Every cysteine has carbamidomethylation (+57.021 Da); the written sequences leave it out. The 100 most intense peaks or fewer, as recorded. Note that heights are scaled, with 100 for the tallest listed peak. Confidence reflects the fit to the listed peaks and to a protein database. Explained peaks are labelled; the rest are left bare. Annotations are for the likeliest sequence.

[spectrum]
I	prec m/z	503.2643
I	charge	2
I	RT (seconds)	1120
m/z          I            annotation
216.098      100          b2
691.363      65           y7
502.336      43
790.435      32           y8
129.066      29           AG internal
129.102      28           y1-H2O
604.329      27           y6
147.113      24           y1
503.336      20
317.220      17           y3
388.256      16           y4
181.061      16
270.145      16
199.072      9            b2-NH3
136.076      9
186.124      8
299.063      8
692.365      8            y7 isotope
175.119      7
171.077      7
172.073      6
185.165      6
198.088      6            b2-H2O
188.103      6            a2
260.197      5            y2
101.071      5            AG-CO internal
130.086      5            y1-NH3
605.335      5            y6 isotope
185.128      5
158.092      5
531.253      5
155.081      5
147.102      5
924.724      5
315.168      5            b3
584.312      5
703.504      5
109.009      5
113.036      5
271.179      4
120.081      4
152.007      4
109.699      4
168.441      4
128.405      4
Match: TNVSSEAGLK
Reliability: 99%
Could also be: n/a
Theoretical neutral mass: 1004.5138 Da | Precursor error: +0.2 ppm | Explained intensity: 64% | Precursor neutral mass: 1004.514 Da

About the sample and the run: Organism(s): Oryza sativa. Conditions of this sample: material: etiolated seedlings; treatment: ethylene; dose: 10 μL/L; time: 8 h ethylene, 2-day-old seedlings; extract: GFP-Trap immunoprecipitation. Digest: trypsin. Instrument for these spectra: Q Exactive.